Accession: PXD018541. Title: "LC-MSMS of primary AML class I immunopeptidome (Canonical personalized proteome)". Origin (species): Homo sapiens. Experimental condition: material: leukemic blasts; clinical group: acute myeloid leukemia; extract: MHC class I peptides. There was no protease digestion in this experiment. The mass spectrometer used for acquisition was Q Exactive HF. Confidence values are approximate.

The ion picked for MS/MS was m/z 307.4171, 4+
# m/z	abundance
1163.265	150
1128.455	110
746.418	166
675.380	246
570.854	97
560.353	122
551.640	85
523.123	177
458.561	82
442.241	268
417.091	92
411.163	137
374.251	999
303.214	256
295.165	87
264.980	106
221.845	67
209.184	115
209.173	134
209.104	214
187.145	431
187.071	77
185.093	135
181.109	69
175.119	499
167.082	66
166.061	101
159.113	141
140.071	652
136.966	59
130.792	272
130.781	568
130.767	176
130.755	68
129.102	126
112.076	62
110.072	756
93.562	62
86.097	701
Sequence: ETIHADSVAKR
Confidence: 0.99
Calculated mass: 1225.6415 Da
Mass error: -1.8 ppm
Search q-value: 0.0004
Source protein: Methionine-R-sulfoxide reductase B1 (MSRB1, Q9NZV6)
Organism: Homo sapiens
Observed mass: 1225.639 Da
Stretches of unproven order: E1-I3, S7-V8
Interpreted peaks: 86.097 Imm-L/I, 110.072 Imm-H, 175.119 y1, 181.109 int HA-CO, 187.071 int AD, 209.104 int HA, 295.165 y8³⁺, 303.214 y2, 374.251 y3, 411.163 int HADS, 442.241 y8²⁺, 560.353 y5, 675.380 y6, 746.418 y7